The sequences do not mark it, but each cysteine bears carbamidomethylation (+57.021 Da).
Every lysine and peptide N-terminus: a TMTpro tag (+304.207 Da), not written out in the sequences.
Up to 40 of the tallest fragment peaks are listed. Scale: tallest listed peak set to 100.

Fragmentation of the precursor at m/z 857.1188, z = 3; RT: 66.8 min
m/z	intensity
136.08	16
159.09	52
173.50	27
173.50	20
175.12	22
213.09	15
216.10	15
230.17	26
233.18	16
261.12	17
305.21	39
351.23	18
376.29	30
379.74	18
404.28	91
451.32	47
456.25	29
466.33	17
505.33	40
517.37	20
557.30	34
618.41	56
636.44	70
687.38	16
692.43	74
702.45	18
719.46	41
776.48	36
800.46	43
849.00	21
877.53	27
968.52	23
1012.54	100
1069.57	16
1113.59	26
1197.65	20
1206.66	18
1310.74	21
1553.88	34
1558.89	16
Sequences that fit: {"VTITGTSQNWTPDLTNLM[+15.9949]TR": "90%"}
Chemical formula: C104[13C]7H182N28[15N]2O37S
Monoisotopic mass: 2568.3178 Da
Share of listed intensity explained: 50%
Protein: Olfactory marker protein (Omp, P08523)
Explained peaks:
136.08	16	none
159.09	52	imm(W)
173.50	27	none
173.50	20	none
175.12	22	y1
213.09	15	none
216.10	15	none
230.17	26	none
233.18	16	none
261.12	17	none
305.21	39	cleaved tag
351.23	18	none
376.29	30	a1
379.74	18	none
404.28	91	b1
451.32	47	none
456.25	29	none
466.33	17	none
505.33	40	b2
517.37	20	none
557.30	34	none
618.41	56	b3
636.44	70	none
687.38	16	y6-64
692.43	74	none
702.45	18	none
719.46	41	b4
776.48	36	b5
800.46	43	y7-64
849.00	21	none
877.53	27	b6
968.52	23	none
1012.54	100	y9-64
1069.57	16	none
1113.59	26	y10-64
1197.65	20	none
1206.66	18	b9
1310.74	21	none
1553.88	34	none
1558.89	16	none

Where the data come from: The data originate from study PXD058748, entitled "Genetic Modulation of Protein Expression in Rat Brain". The biological material was derived from Rattus norvegicus. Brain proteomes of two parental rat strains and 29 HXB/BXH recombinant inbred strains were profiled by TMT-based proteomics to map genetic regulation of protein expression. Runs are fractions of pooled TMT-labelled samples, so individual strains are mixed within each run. Conditions of this sample: material: whole brain. Digestion: trypsin. Fragment spectra were generated by HCD and measured on Orbitrap Fusion.